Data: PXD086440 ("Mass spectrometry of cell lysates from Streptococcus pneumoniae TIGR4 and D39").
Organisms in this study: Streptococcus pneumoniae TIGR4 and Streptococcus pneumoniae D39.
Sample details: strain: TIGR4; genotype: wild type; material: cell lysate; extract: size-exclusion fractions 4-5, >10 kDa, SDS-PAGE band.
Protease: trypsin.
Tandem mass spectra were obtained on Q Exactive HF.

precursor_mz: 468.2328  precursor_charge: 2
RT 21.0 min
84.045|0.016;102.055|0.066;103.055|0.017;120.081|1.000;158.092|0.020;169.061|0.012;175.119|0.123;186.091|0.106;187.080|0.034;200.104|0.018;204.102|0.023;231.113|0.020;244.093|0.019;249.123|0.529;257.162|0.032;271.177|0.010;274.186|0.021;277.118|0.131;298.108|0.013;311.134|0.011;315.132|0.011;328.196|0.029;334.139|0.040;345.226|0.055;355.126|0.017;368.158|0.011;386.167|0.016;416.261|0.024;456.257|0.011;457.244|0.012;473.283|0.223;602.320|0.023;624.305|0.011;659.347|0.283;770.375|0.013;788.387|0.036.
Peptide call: FEGEGAAVR
Reliability: confident
Could also be: none close
Elemental formula: C40H62N12O14
Precursor mass error: +0.2 ppm
Intensity explained: 90%
Protein match: Enolase (eno, Q04KG2)
Position in protein: 261-269
Species: Streptococcus pneumoniae
Observed mass: 934.451 Da
Order not shown by the fragments: none
Ions assigned: 84.045 -> immonium E-H2O; 102.055 -> immonium E; 120.081 -> immonium F; 158.092 -> y1-NH3; 175.119 -> y1; 200.104 -> internal GAA; 244.093 -> internal GEG; 249.123 -> a2; 257.162 -> y2-NH3; 274.186 -> y2; 277.118 -> b2; 315.132 -> internal GEGA; 328.196 -> y3-NH3; 334.139 -> b3; 345.226 -> y3; 416.261 -> y4; 456.257 -> y5-NH3; 473.283 -> y5; 602.320 -> y6; 659.347 -> y7; 770.375 -> y8-H2O; 788.387 -> y8